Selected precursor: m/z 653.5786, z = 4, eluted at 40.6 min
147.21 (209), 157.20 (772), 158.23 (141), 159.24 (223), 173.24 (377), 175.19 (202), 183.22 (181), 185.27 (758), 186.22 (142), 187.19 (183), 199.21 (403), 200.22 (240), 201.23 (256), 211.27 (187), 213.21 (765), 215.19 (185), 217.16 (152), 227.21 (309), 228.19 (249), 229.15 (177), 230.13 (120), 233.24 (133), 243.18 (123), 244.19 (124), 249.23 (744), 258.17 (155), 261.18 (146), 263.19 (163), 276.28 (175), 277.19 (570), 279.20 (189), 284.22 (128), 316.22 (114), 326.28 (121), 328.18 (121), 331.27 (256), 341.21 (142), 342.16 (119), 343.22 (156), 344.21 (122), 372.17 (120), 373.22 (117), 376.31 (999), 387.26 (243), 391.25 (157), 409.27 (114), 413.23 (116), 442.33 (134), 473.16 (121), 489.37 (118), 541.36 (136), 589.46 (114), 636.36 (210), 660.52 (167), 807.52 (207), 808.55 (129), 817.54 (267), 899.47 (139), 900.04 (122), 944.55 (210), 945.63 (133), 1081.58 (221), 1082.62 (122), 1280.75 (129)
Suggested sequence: AIVSLDNTGSEMIAQHHFASDVIR (probable)
PTMs: none
Error: -0.3 ppm
Backbone bonds with an ion: 11 of 23
From protein: Spectrin alpha chain isoform X1 (551291, A0A7M7IGA1)
Organism: Apis mellifera
Precursor neutral mass: 2610.285 Da
Cleavage: one end was not made by the enzyme
Peaks accounted for:
147.21 209 ?
157.20 772 a2 or y1-H2O
158.23 141 ?
159.24 223 ?
173.24 377 ?
175.19 202 y1
183.22 181 ?
185.27 758 b2
186.22 142 ?
187.19 183 ?
199.21 403 ?
200.22 240 ?
201.23 256 ?
211.27 187 ?
213.21 765 ?
215.19 185 ?
217.16 152 ?
227.21 309 ?
228.19 249 ?
229.15 177 ?
230.13 120 ?
233.24 133 ?
243.18 123 ?
244.19 124 ?
249.23 744 ?
258.17 155 ?
261.18 146 ?
263.19 163 ?
276.28 175 ?
277.19 570 ?
279.20 189 ?
284.22 128 b3
316.22 114 ?
326.28 121 ?
328.18 121 ?
331.27 256 ?
341.21 142 ?
342.16 119 ?
343.22 156 ?
344.21 122 ?
372.17 120 ?
373.22 117 ?
376.31 999 ?
387.26 243 y3
391.25 157 ?
409.27 114 ?
413.23 116 ?
442.33 134 ?
473.16 121 ?
489.37 118 ?
541.36 136 y9²⁺
589.46 114 y5
636.36 210 ?
660.52 167 y6
807.52 207 y7
808.55 129 y7 13C
817.54 267 ?
899.47 139 y16²⁺
900.04 122 ?
944.55 210 y8
945.63 133 y8 13C
1081.58 221 y9
1082.62 122 y9 13C
1280.75 129 y11

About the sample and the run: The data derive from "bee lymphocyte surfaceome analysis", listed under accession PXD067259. The specimen is from Apis mellifera. The sample: material: hemocytes; extract: cell-surface tryptic shaving peptides. Proteins were digested with trypsin. Setup: Orbitrap Exploris 240, HCD. Fragment m/z values are accurate only to about 0.5.